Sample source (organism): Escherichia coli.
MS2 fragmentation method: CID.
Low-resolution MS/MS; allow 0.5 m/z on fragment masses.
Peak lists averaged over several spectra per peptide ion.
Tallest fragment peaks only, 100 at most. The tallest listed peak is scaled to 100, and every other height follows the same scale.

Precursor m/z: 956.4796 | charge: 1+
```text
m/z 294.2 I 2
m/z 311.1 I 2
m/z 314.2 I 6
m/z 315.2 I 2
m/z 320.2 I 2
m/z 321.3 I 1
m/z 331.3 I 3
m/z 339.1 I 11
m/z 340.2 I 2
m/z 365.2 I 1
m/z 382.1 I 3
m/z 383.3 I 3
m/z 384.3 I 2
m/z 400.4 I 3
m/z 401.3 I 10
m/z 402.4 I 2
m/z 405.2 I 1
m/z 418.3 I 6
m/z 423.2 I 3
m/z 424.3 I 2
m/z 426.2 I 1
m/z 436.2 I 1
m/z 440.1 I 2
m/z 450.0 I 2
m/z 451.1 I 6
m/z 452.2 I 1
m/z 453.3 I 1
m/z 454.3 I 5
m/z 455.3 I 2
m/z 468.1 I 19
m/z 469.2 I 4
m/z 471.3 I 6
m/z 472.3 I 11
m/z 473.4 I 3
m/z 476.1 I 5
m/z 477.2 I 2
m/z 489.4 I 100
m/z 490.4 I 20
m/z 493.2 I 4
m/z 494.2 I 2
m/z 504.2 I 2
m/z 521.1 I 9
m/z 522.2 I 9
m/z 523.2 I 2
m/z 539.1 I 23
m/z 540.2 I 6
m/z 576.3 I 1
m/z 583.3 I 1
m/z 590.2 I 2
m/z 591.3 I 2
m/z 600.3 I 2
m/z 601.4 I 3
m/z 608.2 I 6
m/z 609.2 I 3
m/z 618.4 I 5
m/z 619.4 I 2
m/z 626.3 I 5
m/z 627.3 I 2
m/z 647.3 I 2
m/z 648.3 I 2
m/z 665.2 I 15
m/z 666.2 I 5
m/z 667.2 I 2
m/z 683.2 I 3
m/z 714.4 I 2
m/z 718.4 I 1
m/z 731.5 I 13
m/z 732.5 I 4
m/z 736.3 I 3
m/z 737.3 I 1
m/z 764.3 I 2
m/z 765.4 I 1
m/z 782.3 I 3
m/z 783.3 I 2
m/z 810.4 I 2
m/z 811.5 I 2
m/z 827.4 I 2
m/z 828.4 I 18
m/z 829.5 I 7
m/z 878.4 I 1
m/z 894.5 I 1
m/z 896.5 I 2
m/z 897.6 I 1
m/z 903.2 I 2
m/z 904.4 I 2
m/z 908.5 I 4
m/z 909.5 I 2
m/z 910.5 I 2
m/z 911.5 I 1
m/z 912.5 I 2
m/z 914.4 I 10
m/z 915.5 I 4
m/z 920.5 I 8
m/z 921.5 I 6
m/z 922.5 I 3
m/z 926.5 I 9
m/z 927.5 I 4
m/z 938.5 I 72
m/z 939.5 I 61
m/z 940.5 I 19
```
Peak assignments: 489.4 y5 | 938.5 precursor-H2O | 539.1 b5 | 490.4 y5 isotope | 468.1 b4 | 828.4 y8-NH3 | 665.2 b7-H2O | 731.5 y7 | 339.1 b3 | 521.1 b5-H2O | 829.5 y8-NH3 isotope | 540.2 b5 isotope | 666.2 b7-H2O isotope | 732.5 y7 isotope | 469.2 b4 isotope
Interpretation: Q(pyro)NLEASGVR
Assignment confidence: 99%
Runners-up: none
Modified residues: cyclisation to pyroglutamate on Q1
Explained intensity: 49%
Backbone bonds with an ion: 4 of 8
Organism: Escherichia coli